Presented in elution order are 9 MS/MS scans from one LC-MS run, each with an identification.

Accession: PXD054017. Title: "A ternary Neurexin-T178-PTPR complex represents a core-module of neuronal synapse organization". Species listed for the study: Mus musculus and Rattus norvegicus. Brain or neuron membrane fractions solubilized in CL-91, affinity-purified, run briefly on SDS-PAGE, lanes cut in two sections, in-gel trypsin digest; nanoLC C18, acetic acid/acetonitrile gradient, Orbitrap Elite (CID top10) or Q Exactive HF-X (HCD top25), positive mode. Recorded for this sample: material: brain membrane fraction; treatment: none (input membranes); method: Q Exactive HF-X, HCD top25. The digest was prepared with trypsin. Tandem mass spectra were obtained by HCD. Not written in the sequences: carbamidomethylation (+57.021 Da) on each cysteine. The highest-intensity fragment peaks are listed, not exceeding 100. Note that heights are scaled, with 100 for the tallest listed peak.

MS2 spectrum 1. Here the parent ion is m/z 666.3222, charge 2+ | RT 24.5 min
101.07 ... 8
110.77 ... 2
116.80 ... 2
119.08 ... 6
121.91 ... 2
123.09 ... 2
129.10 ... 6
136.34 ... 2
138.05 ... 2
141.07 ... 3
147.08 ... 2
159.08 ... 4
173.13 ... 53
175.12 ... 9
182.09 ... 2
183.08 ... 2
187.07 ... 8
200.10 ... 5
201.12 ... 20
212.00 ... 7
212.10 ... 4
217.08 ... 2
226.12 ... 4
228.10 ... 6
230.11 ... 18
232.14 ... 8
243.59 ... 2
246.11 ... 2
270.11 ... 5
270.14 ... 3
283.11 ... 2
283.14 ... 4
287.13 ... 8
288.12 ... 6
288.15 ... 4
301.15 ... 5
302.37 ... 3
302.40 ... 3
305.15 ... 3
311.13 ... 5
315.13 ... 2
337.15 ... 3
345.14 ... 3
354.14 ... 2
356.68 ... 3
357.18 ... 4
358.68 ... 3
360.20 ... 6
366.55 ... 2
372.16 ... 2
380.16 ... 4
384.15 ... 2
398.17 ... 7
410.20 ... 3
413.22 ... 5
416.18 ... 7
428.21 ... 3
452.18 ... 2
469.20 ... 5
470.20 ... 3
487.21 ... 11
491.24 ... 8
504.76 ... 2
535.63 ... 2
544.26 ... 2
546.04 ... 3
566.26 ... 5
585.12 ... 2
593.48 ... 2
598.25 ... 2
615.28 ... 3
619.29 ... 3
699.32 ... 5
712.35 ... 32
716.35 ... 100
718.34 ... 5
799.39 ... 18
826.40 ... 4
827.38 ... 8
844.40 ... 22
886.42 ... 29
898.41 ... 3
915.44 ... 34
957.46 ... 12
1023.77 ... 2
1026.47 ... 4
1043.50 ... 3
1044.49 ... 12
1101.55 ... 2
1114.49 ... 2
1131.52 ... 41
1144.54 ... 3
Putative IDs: {"TVSSASSPAMTHR": "99%"}
Modified residues: none
Theoretical neutral mass: 1330.6299 Da
Explained intensity: 39%
Residues the ladder does not order: T1-V2, P8-A9, T11-H12
Explained peaks: 175.12 -> y1 | 413.22 -> y3 | 544.26 -> y4 | 712.35 -> y6 | 356.68 -> y6 2+ | 799.39 -> y7 | 886.42 -> y8 | 957.46 -> y9 | 1044.49 -> y10 | 1131.52 -> y11 | 566.26 -> y11 2+ | 201.12 -> b2 | 288.15 -> b3 | 1026.47 -> y10-H2O | 1114.49 -> y11-NH3 | 270.14 -> b3-H2O | 357.18 -> b4-H2O | 428.21 -> b5-H2O | 699.32 -> b8-H2O | 173.13 -> a2 | 228.10 -> int SSA-H2O | 246.11 -> int SSA
Apparently also in the isolation window: ADTQAQPQMQGR [z=2] - 187.07 -> b2 | 232.14 -> y2 | 288.12 -> b3 | 360.20 -> y3 | 416.18 -> b4 | 487.21 -> b5 | 491.24 -> y4 | 615.28 -> b6 | 619.29 -> y5 | 716.35 -> y6 | 844.40 -> y7 | 915.44 -> y8 | 1043.50 -> y9 | 1144.54 -> y10

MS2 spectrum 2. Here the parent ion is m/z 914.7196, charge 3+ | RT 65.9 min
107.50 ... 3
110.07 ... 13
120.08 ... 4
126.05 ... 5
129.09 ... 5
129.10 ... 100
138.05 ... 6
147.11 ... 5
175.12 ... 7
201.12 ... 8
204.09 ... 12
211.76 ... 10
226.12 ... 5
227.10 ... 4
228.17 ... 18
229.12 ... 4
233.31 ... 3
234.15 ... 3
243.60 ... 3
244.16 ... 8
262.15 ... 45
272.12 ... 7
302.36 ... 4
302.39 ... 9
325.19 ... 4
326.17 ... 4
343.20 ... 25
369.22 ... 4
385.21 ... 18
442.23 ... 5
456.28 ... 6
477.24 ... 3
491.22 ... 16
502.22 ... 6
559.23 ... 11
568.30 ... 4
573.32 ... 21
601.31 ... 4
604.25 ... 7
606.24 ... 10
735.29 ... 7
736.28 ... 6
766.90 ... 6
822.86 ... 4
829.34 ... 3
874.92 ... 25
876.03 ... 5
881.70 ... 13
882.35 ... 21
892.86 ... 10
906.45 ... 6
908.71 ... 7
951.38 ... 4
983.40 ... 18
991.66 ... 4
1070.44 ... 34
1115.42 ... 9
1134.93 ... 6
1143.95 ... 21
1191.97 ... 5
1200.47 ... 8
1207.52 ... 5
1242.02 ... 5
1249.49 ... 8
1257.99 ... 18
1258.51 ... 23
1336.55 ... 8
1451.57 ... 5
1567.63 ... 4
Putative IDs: {"VKDIGSENDFADDEHSTFEDNDSR": "99%"}
Modified residues: none
Theoretical neutral mass: 2741.1325 Da
Explained intensity: 54%
Residues the ladder does not order: S6-D9, F10-D12, N21-D22
Explained peaks: 175.12 -> y1 | 262.15 -> y2 | 491.22 -> y4 | 606.24 -> y5 | 735.29 -> y6 | 882.35 -> y7 | 983.40 -> y8 | 1070.44 -> y9 | 604.25 -> y10 2+ | 1336.55 -> y11 | 1451.57 -> y12 | 892.86 -> y15 2+ | 1115.42 -> y19 2+ | 1143.95 -> y20 2+ | 1200.47 -> y21 2+ | 1257.99 -> y22 2+ | 881.70 -> y23 3+ | 228.17 -> b2 | 343.20 -> b3 | 456.28 -> b4 | 1134.93 -> y20-H2O 2+ | 1191.97 -> y21-NH3 2+ | 1249.49 -> y22-NH3 2+ | 325.19 -> b3-H2O | 326.17 -> b3-NH3 | 908.71 -> precursor-H2O 3+ | 201.12 -> int DI-CO | 229.12 -> int DI | 110.07 -> H immonium | 120.08 -> F immonium | 736.28 -> y6 isotope | 1258.51 -> y22 2+ isotope

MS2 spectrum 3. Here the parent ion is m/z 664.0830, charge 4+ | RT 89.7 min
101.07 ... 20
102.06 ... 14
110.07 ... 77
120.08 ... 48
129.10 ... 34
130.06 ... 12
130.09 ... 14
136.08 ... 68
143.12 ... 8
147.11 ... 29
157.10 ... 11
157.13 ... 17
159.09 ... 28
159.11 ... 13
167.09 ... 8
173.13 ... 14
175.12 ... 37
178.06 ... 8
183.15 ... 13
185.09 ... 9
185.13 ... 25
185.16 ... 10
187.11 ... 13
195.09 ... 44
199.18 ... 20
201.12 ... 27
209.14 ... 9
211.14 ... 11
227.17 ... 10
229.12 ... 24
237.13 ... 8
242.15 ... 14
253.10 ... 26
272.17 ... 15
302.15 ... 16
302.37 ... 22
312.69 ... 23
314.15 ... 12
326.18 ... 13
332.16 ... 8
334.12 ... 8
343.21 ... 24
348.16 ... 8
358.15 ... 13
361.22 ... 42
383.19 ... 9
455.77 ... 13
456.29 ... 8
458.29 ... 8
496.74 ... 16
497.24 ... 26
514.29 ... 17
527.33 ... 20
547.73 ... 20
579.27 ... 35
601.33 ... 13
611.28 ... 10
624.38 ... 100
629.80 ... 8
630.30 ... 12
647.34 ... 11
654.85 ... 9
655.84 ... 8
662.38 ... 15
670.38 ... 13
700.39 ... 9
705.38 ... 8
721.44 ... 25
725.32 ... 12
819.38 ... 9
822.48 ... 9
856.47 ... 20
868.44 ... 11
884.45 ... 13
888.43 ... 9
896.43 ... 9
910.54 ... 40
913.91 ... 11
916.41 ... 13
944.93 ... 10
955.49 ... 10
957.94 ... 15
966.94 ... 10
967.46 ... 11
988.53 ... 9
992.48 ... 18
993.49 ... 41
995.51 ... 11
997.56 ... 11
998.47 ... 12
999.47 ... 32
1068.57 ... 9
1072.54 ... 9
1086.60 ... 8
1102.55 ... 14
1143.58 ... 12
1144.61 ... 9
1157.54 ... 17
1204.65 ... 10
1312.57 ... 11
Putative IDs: {"GHYSLHFDAFHHPLGDTPPALPAR": "99%"}
Modified residues: none
Theoretical neutral mass: 2652.2986 Da
Explained intensity: 43%
Residues the ladder does not order: G1-H2, S4-H6, F7-H11, P13-D16, P22-A23
Explained peaks: 175.12 -> y1 | 343.21 -> y3 | 456.29 -> y4 | 527.33 -> y5 | 624.38 -> y6 | 312.69 -> y6 2+ | 721.44 -> y7 | 361.22 -> y7 2+ | 822.48 -> y8 | 1204.65 -> y12 | 195.09 -> b2 | 358.15 -> b3 | 348.16 -> b6 2+ | 1312.57 -> b11 | 725.32 -> b12 2+ | 916.41 -> b16 2+ | 611.28 -> b16 3+ | 966.94 -> b17 2+ | 326.18 -> y3-NH3 | 957.94 -> b17-H2O 2+ | 167.09 -> a2 | 157.13 -> int AL-CO | 173.13 -> int SL-CO | 183.15 -> int PL-CO | 185.13 -> int AL | 201.12 -> int SL | 211.14 -> int PL | 383.19 -> int PLGD | 110.07 -> H immonium | 120.08 -> F immonium | 136.08 -> Y immonium | 967.46 -> b17 2+ isotope

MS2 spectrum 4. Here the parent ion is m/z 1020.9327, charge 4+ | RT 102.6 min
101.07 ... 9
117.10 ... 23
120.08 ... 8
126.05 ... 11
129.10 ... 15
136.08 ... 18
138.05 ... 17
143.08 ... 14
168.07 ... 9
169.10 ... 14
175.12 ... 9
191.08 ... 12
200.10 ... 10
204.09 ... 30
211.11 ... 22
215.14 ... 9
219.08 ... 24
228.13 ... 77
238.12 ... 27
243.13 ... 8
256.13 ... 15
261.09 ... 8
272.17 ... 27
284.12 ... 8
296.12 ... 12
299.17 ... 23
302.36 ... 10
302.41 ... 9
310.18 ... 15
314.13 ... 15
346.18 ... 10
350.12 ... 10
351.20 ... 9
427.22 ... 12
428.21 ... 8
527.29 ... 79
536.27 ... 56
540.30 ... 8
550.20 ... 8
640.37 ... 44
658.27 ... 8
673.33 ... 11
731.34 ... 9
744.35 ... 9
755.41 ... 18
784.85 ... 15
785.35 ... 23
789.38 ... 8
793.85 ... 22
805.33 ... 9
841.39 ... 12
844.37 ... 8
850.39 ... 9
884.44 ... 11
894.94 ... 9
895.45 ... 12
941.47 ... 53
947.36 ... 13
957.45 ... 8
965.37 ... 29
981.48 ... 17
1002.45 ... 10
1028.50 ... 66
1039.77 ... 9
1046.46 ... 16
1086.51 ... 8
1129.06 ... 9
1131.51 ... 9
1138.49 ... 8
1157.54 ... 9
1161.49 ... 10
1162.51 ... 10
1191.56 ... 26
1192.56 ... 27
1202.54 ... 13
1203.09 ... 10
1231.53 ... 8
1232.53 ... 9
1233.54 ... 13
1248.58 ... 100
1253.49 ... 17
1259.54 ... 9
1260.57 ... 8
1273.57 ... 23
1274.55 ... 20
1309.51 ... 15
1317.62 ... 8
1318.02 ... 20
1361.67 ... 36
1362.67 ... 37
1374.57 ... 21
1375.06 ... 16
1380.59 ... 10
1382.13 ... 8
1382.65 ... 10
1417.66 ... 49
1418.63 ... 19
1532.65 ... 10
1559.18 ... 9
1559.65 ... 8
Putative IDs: {"SMMEAGESAAPASILEDDNEEEIESADQEEEAHPEYK": "90%"}
Modified residues: none
Theoretical neutral mass: 4079.6896 Da
Explained intensity: 21%
Residues the ladder does not order: S1-M2, E4-A5, G6-A10, P11-L15, N19-E24, S25-A26, P34-E35, Y36-K37
Explained peaks: 310.18 -> y2 | 536.27 -> y4 | 673.33 -> y5 | 744.35 -> y6 | 1002.45 -> y8 | 1131.51 -> y9 | 1259.54 -> y10 | 1374.57 -> y11 | 1532.65 -> y13 | 1138.49 -> y19 2+ | 1253.49 -> y21 2+ | 1318.02 -> y22 2+ | 219.08 -> b2 | 350.12 -> b3 | 550.20 -> b5 | 965.37 -> b10 | 129.10 -> y1-H2O | 211.11 -> y3-H2O 2+ | 1309.51 -> y22-NH3 2+ | 947.36 -> b10-H2O | 191.08 -> a2 | 101.07 -> Q immonium | 136.08 -> Y immonium

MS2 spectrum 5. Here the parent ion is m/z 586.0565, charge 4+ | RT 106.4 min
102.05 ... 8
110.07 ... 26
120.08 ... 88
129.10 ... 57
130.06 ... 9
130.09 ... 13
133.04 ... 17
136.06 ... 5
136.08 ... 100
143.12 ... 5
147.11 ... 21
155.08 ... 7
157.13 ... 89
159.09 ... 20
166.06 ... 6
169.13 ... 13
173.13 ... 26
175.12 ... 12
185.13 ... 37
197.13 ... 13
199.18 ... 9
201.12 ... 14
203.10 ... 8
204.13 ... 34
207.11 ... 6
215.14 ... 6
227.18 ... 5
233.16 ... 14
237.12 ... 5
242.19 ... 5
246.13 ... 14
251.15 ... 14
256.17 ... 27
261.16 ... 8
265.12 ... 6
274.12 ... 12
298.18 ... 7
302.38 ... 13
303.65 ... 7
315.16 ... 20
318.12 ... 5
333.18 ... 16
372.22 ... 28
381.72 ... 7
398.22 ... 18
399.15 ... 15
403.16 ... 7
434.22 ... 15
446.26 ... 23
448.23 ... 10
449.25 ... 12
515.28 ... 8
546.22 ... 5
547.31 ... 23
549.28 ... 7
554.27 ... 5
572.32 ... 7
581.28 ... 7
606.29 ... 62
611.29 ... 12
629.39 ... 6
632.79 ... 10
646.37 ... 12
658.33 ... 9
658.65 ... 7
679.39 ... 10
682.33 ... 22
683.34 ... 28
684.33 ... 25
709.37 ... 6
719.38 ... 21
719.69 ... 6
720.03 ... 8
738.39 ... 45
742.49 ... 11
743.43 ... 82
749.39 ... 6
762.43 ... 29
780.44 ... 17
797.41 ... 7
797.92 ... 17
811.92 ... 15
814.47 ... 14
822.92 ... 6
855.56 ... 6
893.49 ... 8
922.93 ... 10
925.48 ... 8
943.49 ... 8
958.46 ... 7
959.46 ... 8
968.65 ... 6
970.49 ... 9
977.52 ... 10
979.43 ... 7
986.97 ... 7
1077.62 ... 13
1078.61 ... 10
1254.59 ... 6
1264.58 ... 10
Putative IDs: {"AIAIKCGIIHPGEDFLCLEGK": "99%"}
Modified residues: only the fixed ones
Theoretical neutral mass: 2340.1970 Da
Explained intensity: 44%
Residues the ladder does not order: A1-I2, C6-H10, P11-D14
Explained peaks: 147.11 -> y1 | 204.13 -> y2 | 333.18 -> y3 | 446.26 -> y4 | 606.29 -> y5 | 303.65 -> y5 2+ | 719.38 -> y6 | 1264.58 -> y11 | 632.79 -> y11 2+ | 922.93 -> y16 2+ | 986.97 -> y17 2+ | 658.33 -> y17 3+ | 719.69 -> y19 3+ | 185.13 -> b2 | 256.17 -> b3 | 1077.62 -> b10 | 738.39 -> b14 2+ | 811.92 -> b15 2+ | 129.10 -> y1-H2O | 130.09 -> y1-NH3 | 315.16 -> y3-H2O | 157.13 -> a2 | 399.15 -> int PGED | 403.16 -> int CLE | 546.22 -> int PGEDF | 102.05 -> E immonium | 110.07 -> H immonium | 120.08 -> F immonium | 133.04 -> C(cam) immonium | 658.65 -> y17 3+ isotope | 720.03 -> y19 3+ isotope
Apparently also in the isolation window: IHFPLATYAPVISAEK [z=3] - 251.15 -> b2 | 398.22 -> b3 | 434.22 -> y4 | 547.31 -> y5 | 646.37 -> y6 | 679.39 -> b6 | 743.43 -> y7 | 780.44 -> b7 | 814.47 -> y8 | 943.49 -> b8 | 977.52 -> y9

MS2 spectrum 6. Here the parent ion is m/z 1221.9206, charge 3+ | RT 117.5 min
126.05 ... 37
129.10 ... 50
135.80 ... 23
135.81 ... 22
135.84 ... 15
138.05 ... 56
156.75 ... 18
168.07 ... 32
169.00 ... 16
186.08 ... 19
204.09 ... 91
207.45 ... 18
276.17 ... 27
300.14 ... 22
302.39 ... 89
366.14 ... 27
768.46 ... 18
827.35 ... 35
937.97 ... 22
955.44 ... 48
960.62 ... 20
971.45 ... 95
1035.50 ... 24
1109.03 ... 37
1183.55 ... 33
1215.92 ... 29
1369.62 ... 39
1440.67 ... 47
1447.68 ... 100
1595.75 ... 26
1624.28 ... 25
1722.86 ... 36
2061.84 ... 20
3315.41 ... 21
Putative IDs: {"MSVVAPVREEYADFKPFEQAWEVKDTYEGSR": "90%"}
Modified residues: none
Theoretical neutral mass: 3662.7351 Da
Explained intensity: 48%
Residues the ladder does not order: M1-V4, A5-D13, P16-Q19, E22-V23, D25-R31
Explained peaks: 827.35 -> y7 | 955.44 -> y8 | 1183.55 -> y10 | 1369.62 -> y11 | 1440.67 -> y12 | 971.45 -> y16 2+ | 1035.50 -> y17 2+ | 1109.03 -> y18 2+ | 1624.28 -> y27 2+ | 1447.68 -> b13 | 1722.86 -> b15 | 300.14 -> b3-H2O | 1215.92 -> precursor-H2O 3+ | 276.17 -> int FK

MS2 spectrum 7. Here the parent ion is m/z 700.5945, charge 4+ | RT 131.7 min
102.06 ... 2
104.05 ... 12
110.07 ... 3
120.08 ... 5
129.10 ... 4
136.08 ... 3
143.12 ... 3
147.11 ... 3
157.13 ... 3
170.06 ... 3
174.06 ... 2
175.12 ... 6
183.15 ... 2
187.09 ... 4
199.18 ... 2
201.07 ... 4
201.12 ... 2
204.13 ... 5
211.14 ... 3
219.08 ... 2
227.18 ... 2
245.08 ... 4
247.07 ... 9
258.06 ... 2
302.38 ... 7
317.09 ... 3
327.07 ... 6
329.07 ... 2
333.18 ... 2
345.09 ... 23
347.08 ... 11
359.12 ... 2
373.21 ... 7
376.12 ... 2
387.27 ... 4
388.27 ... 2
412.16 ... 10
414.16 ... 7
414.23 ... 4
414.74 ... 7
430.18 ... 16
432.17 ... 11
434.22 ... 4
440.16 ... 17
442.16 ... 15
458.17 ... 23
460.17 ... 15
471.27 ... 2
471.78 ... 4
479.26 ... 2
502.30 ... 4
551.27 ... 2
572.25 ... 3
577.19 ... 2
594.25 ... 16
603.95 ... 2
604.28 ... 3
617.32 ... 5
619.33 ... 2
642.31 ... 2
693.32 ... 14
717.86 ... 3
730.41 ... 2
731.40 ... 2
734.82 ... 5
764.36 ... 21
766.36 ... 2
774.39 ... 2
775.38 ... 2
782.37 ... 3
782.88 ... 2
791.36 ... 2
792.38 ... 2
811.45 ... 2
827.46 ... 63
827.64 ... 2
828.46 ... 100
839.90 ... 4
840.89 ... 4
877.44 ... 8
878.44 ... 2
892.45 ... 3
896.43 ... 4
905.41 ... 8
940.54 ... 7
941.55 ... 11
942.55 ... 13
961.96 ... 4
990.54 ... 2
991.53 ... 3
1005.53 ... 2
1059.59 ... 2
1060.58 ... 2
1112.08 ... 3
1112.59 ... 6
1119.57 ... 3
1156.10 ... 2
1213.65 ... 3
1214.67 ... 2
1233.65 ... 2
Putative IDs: {"MDENSPLMYHIHLVELLAVCTEGK": "99%"}
Modified residues: only the fixed ones
Theoretical neutral mass: 2798.3441 Da
Explained intensity: 26%
Residues the ladder does not order: M1-D2, N4-S5, P6-H12
Explained peaks: 147.11 -> y1 | 204.13 -> y2 | 333.18 -> y3 | 434.22 -> y4 | 594.25 -> y5 | 693.32 -> y6 | 764.36 -> y7 | 877.44 -> y8 | 1119.57 -> y10 | 1112.08 -> y19 2+ | 247.07 -> b2 | 376.12 -> b3 | 577.19 -> b5 | 734.82 -> b12 2+ | 791.36 -> b13 2+ | 840.89 -> b14 2+ | 905.41 -> b15 2+ | 603.95 -> b15 3+ | 961.96 -> b16 2+ | 129.10 -> y1-H2O | 219.08 -> a2 | 359.12 -> int DEN | 432.17 -> int MYH | 479.26 -> int HLVE | 551.27 -> int YHIH | 642.31 -> int PLMYH | 102.06 -> E immonium | 104.05 -> M immonium | 110.07 -> H immonium | 136.08 -> Y immonium | 604.28 -> b15 3+ isotope | 878.44 -> y8 isotope | 1112.59 -> y19 2+ isotope

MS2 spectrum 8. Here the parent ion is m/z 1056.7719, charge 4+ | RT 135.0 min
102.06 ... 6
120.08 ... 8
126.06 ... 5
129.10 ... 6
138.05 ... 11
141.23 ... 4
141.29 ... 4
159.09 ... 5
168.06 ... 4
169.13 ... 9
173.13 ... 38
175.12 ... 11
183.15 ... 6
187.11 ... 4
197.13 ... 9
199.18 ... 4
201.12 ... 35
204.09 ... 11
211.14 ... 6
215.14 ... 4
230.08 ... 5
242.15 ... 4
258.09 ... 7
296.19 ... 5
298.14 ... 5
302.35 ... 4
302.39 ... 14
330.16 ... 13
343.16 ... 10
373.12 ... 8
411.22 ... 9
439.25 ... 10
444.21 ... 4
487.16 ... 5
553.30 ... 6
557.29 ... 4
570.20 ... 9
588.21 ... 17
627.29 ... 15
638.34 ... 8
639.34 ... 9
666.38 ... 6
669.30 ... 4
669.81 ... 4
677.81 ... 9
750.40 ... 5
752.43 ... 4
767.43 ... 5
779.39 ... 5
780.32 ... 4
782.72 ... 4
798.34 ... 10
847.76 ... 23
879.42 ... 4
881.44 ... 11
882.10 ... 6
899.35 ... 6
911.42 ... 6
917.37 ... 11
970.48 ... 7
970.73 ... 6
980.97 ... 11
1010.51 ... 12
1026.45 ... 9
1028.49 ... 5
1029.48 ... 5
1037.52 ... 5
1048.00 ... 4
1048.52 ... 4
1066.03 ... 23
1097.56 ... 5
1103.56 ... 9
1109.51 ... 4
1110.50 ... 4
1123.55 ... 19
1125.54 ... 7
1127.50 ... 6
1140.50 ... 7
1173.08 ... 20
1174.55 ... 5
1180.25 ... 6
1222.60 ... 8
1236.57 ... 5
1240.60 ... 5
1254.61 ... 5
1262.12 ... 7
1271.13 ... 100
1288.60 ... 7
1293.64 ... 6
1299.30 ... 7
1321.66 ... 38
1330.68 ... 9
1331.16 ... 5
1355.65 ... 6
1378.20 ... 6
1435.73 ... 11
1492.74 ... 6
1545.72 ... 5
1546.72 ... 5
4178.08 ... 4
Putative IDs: {"SLEPCDNTPIIDNITPVVDGISAEKEKYDEEITSLYR": "99%"}
Modified residues: only the fixed ones
Theoretical neutral mass: 4223.0468 Da
Explained intensity: 64%
Residues the ladder does not order: S1-L2, P4-T8, P9-I10, D12-N13, S22-K25, E26-K27, T33-Y36
Explained peaks: 175.12 -> y1 | 639.34 -> y5 | 752.43 -> y6 | 1010.51 -> y8 | 1125.54 -> y9 | 1288.60 -> y10 | 1545.72 -> y12 | 980.97 -> y16 2+ | 1037.52 -> y17 2+ | 1066.03 -> y18 2+ | 1123.55 -> y19 2+ | 1173.08 -> y20 2+ | 1222.60 -> y21 2+ | 1271.13 -> y22 2+ | 847.76 -> y22 3+ | 1321.66 -> y23 2+ | 1378.20 -> y24 2+ | 1492.74 -> y26 2+ | 201.12 -> b2 | 330.16 -> b3 | 917.37 -> b8 | 1127.50 -> b10 | 1240.60 -> b11 | 1028.49 -> y17-H2O 2+ | 1262.12 -> y22-H2O 2+ | 899.35 -> b8-H2O | 1109.51 -> b10-H2O | 1110.50 -> b10-NH3 | 1331.16 -> b25-H2O 2+ | 173.13 -> a2 | 169.13 -> int PV-CO | 183.15 -> int PI-CO | 197.13 -> int PV | 211.14 -> int PI | 215.14 -> int IT | 230.08 -> int DN | 258.09 -> int PC | 296.19 -> int PVV | 343.16 -> int IDN | 373.12 -> int PCD | 411.22 -> int PVVD | 439.25 -> int PIID | 444.21 -> int DNIT | 487.16 -> int PCDN | 553.30 -> int PIIDN | 588.21 -> int PCDNT | 666.38 -> int PIIDNI | 102.06 -> E immonium | 1546.72 -> y12 isotope

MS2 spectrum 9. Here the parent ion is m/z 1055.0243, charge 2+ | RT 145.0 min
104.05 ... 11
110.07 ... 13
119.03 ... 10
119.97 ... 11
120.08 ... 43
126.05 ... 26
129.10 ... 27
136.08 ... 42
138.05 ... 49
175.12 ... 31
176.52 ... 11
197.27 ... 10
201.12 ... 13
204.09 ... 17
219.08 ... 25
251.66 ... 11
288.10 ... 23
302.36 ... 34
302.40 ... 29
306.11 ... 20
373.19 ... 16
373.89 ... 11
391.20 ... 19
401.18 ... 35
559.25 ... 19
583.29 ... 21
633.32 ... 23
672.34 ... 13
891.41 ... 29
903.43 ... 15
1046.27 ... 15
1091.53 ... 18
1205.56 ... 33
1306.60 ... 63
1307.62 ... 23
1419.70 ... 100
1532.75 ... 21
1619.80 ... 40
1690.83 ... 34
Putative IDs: {"AM[Oxidation]SIASILTNTVEELEESR": "99%"}
Modified residues: oxidation on M2
Theoretical neutral mass: 2108.0307 Da
Explained intensity: 61%
Residues the ladder does not order: A1-M2, T11-V12, L15-E16, E17-S18
Explained peaks: 175.12 -> y1 | 391.20 -> y3 | 633.32 -> y5 | 891.41 -> y7 | 1091.53 -> y9 | 1205.56 -> y10 | 1306.60 -> y11 | 1419.70 -> y12 | 1532.75 -> y13 | 1619.80 -> y14 | 1690.83 -> y15 | 219.08 -> b2 | 306.11 -> b3 | 373.19 -> y3-H2O | 288.10 -> b3-H2O | 401.18 -> b4-H2O | 559.25 -> b6-H2O | 672.34 -> b7-H2O | 201.12 -> int SI | 104.05 -> M immonium | 1307.62 -> y11 isotope